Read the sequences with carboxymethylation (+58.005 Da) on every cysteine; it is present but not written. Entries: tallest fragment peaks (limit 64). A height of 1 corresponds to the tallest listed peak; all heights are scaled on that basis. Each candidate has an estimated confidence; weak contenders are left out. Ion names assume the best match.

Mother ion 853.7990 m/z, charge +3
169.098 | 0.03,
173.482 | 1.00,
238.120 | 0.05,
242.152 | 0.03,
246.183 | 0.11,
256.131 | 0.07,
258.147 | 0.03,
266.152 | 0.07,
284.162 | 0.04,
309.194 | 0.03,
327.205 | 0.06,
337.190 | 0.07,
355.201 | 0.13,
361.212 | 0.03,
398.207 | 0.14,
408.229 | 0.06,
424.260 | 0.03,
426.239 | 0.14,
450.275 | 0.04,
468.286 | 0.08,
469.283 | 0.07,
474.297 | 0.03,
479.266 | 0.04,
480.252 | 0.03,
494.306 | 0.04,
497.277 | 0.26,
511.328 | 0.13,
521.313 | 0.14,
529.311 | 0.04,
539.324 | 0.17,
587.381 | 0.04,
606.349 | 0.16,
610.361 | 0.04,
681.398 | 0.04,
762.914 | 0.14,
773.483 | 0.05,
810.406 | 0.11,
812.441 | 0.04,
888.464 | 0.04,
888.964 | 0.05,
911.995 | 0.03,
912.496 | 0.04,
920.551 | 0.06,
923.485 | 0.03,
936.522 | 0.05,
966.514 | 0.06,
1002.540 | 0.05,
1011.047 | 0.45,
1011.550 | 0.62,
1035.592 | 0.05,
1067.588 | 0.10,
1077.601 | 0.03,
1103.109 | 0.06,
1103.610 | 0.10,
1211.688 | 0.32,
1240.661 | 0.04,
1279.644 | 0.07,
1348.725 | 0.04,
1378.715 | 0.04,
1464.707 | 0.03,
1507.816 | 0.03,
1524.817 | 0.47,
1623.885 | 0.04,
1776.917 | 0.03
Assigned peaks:
246.183,y2
361.212,y3
474.297,y4
587.381,y5
773.483,y7
920.551,y8
529.311,y9++
1211.688,y11
606.349,y11++
1524.817,y14
762.914,y14++
1623.885,y15
812.441,y15++
911.995,y17++
1011.047,y19++
1067.588,y20++
1103.109,y21++
169.098,b2
256.131,b3
355.201,b4
426.239,b5
539.324,b6
936.522,b10
1035.592,b11
1348.725,b14
1002.540,y19-NH3++
238.120,b3-H2O
337.190,b4-H2O
408.229,b5-H2O
521.313,b6-H2O
327.205,a4
511.328,a6
258.147,internal SVA
266.152,internal PSV-H2O
284.162,internal PSV
398.207,internal PTAQ
468.286,internal PSVAL
497.277,internal PTAQV
912.496,y17++ M+1
1011.550,y19++ M+1
1103.610,y21++ M+1
Candidates: {"APSVALPTAQVPTDPGHFSVLLDVK": 0.99}
Modifications: none | Elemental formula: C117H187N29O35 | Mass error: +0.3 ppm | Matched intensity: 71% | Cleavages seen: 16 of 24 | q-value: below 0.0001 | Measured neutral mass: 2558.375 Da | Order not fixed by the main ion series: A1-P2, P7-T8, A9-Q10, P12-D14, P15-G16, S19-V20, V24-K25

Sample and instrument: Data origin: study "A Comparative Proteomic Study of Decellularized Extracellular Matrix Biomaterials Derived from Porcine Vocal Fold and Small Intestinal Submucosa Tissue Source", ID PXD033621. Source organism: Sus scrofa. The sample: material: vocal fold; treatment: native (not decellularized). The protease here was trypsin. Spectra were acquired on Orbitrap Fusion.